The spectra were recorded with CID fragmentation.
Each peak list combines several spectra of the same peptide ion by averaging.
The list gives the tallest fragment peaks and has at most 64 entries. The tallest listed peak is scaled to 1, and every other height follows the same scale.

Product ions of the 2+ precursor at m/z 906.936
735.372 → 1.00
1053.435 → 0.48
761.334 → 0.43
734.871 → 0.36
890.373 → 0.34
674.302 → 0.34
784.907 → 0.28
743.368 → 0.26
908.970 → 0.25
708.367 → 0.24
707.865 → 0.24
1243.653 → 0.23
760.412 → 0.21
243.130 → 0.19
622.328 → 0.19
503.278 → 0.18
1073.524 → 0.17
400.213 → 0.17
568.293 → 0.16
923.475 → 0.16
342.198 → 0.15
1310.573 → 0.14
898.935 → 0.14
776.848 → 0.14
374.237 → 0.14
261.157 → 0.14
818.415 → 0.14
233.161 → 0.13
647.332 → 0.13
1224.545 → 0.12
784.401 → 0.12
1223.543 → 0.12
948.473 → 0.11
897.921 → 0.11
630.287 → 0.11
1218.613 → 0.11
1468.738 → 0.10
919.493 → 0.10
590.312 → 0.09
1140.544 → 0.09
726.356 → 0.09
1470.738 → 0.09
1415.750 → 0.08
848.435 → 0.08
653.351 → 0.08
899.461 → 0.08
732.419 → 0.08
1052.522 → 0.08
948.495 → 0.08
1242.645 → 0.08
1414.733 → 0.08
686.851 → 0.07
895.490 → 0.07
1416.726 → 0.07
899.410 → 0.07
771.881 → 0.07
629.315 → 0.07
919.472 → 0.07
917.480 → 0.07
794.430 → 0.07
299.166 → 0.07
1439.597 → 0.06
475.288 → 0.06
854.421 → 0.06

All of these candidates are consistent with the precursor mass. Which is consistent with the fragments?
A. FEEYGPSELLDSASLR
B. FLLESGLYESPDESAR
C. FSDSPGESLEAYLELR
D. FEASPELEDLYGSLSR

B, that is, FLLESGLYESPDESAR. Matched b and y ions per candidate: 0 for A, 16 for B, 0 for C and 0 for D.

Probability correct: 99%
Identified fragments: 674.302 = y6 | 761.334 = y7 | 890.373 = y8 | 1053.435 = y9 | 1223.543 = y11 | 1310.573 = y12 | 1439.597 = y13 | 776.848 = y14++ | 261.157 = b2 | 374.237 = b3 | 503.278 = b4 | 590.312 = b5 | 647.332 = b6 | 760.412 = b7 | 923.475 = b8 | 1052.522 = b9 | 629.315 = b6-H2O | 233.161 = a2 | 475.288 = a4 | 732.419 = a7 | 895.490 = a8 | 897.921 = precursor-H2O++ | 1224.545 = y11 iso1